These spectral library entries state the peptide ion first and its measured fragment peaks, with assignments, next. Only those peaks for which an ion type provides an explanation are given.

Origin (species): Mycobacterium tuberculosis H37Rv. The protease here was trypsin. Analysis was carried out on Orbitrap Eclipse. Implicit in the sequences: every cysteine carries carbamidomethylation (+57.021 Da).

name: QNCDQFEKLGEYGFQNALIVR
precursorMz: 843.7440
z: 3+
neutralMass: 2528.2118
moz: [120.0809, 136.0758, 175.1192, 243.1090, 371.2303, 387.2715, 500.3556, 685.4391, 796.4611, 804.4518, 813.4918, 1017.5835, 1180.6456, 1366.7272]
RelativeIntensity: [90, 50, 66, 21, 29, 21, 21, 65, 23, 25, 55, 100, 51, 29]
ann: ["immonium F", "immonium Y", "y1", "b2", "internal EKL", "y3", "y4", "y6", "y7-NH3", "y14++", "y7", "y9", "y10", "y12"]
Posterior probability: 99%